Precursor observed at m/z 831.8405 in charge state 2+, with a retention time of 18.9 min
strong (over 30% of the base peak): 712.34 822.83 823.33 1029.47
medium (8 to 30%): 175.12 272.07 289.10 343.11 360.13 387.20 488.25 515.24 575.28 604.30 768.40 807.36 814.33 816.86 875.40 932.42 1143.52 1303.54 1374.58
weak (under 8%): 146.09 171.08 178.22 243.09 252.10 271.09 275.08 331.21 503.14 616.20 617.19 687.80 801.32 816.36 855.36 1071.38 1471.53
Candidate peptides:
- QC[Carbamidomethyl]AC[Carbamidomethyl]NPGYHSTPDR, 99%
PTMs: carbamidomethylation on C2 and carbamidomethylation on C4
Chemical formula: C66H99N23O24S2
Error: -0.6 ppm
Bond coverage: 11 of 13
Protein match: Fibrillin-1 (FBN1, P35555)
Protein positions: 1179-1192
Precursor neutral mass: 1661.666 Da
Peak assignments:
mz,ion
1029.47,y9
823.33,parent-NH3++
822.83,parent-H2O++
712.34,y6
175.12,y1
1374.58,y12
387.20,y3
515.24,y9++
1143.52,y10
1303.54,y11
575.28,y5
343.11,b3-NH3
932.42,y8
272.07,b2-NH3
360.13,b3
488.25,y4
289.10,b2
875.40,y7
616.20,b5-H2O
275.08,internal C[Carbamidomethyl]N
503.14,b4-NH3
1071.38,b9-NH3
271.09,b2-H2O
1471.53,b13-NH3
687.80,y12++

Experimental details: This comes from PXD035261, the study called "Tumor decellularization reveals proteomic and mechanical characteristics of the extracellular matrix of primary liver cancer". The sample was prepared from Homo sapiens. The peptides come from proteins digested with trypsin. Instrument: Orbitrap Fusion Lumos (fragmentation by HCD).